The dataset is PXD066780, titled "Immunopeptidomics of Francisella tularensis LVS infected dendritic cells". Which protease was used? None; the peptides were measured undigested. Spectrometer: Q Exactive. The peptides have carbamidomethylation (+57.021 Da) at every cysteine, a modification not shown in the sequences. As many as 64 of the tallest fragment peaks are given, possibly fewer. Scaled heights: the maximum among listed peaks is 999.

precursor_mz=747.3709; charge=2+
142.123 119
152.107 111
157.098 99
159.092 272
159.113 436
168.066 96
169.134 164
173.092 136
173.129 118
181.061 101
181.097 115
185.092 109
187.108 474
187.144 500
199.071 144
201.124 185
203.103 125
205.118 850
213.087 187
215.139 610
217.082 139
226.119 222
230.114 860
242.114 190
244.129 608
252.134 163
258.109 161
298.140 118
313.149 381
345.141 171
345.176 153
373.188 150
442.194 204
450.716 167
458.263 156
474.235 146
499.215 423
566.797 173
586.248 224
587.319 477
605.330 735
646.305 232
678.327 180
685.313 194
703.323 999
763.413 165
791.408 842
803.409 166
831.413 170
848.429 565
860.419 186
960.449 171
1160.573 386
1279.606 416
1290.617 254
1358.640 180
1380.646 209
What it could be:
#1 ITDKFWGPSGAESV 99%
Modifications: none | Formula: C68H100N16O22 | Calculated monoisotopic mass: 1492.7198 Da | Explained intensity: 66% | Bonds covered: 8 of 13 | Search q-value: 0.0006 | Protein's organism: Mus musculus | Residues whose order the peaks leave open: D3-K4, P8-A11, S13-V14
Identified fragments:
m/z 157.098: internal-PS-CO
m/z 159.092: imm(W)
m/z 185.092: internal-PS
m/z 187.108: y2-H2O
m/z 187.144: a2
m/z 199.071: internal-TD-H2O
m/z 205.118: y2
m/z 215.139: b2
m/z 217.082: internal-TD
m/z 242.114: internal-GPS
m/z 244.129: internal-DK
m/z 258.109: internal-GAE
m/z 313.149: internal-PSGA
m/z 345.141: internal-SGAE
m/z 345.176: internal-TDK
m/z 442.194: internal-PSGAE
m/z 458.263: b4
m/z 587.319: b5-H2O
m/z 605.330: b5
m/z 646.305: y7
m/z 685.313: y8-H2O
m/z 703.323: y8
m/z 763.413: a6
m/z 791.408: b6
m/z 831.413: b7-NH3
m/z 848.429: b7
m/z 1160.573: b11
m/z 1279.606: y12
m/z 1358.640: b13-H2O
m/z 1380.646: y13